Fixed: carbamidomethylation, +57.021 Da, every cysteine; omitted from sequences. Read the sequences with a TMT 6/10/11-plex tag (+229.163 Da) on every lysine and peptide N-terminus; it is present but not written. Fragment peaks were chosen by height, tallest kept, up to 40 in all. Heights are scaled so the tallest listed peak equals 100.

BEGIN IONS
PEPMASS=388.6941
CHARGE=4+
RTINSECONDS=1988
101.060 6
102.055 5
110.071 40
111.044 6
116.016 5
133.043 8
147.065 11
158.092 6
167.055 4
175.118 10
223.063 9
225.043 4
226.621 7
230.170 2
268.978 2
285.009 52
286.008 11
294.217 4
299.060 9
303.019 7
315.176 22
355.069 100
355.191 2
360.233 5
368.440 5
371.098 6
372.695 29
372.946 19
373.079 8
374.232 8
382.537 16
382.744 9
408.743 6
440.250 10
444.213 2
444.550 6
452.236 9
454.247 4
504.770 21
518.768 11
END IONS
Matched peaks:
y1 +R	175.118
b1²⁺ +K	294.217
b2²⁺ +C	374.232
b3²⁺ +C	454.247
b4²⁺ +E	518.768
y1-NH3	158.092
y3-CH4SO	315.176
y4-CH4SO	452.236
prec-CH4SO⁴⁺	372.695
imm E	102.055
imm H	110.071
imm C(cam)	133.043
tag ion	230.170
prec-CH4SO⁴⁺ M+1	372.946
Assignment: KCCEHGM(ox)R [good, 95%]
Modifications: oxidation on M7; Monoisotopic mass: 1550.7522 Da; Mass error: -3.1 ppm; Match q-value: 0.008; From protein: Complement C3 (C3, A0ABI8ASK7); Location: 693-700; Neutral mass: 1550.747 Da; Order not shown by the fragments: H5-M7

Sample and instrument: The sample was obtained from Felis catus. Sample details: material: serum. Protein cleavage by trypsin. MS used: Q Exactive.